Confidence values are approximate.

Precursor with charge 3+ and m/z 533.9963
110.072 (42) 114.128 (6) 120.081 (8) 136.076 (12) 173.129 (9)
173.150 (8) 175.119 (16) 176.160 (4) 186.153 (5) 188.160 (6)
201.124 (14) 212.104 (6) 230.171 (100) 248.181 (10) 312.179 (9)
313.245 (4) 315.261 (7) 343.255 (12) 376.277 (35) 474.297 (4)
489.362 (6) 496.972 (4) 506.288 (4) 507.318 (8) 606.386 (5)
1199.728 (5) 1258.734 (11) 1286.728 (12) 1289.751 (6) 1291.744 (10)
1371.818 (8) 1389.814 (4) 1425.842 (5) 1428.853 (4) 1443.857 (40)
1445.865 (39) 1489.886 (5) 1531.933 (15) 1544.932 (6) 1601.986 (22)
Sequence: (tmt)-LMTEYK(tmt)K(tmt)
How sure: 90%
Modified residues: a TMT 6/10/11-plex tag on the N-terminus, a TMT 6/10/11-plex tag on K6 and a TMT 6/10/11-plex tag on K7 | Chemical formula: C65[13C]12H129N12[15N]3O18S | Monoisotopic mass: 1598.9674 Da | Precursor error: -0.2 ppm | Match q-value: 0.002 | Source protein: Brefeldin A-inhibited guanine nucleotide-exchange protein 3 (ARFGEF3, Q5TH69) | Location: 2025-2031 | Organism: Homo sapiens | Precursor neutral mass: 1598.967 Da | Stretches of unproven order: T3-K6
Explained peaks:
136.076  imm Y
230.171  tag ion
315.261  a1
343.255  b1
376.277  y1
474.297  b2

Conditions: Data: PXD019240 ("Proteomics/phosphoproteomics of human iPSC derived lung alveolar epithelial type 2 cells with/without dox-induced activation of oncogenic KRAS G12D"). In terms of species, the sample is from Homo sapiens. Conditions of this sample: strain: iPSC line with NKX2-1 GFP and SFTPC tdTomato reporters; material: iPSC-derived alveolar epithelial type 2 cells; genotype: doxycycline-inducible KRAS G12D in AAVS1; extract: whole proteome; tmt mix: doxycycline vs vehicle. Proteolytic enzyme: trypsin. Analysis was carried out on Q Exactive HF-X. Peaks come from MaxQuant's processed lists, in which most multiply charged fragments are given as 1+.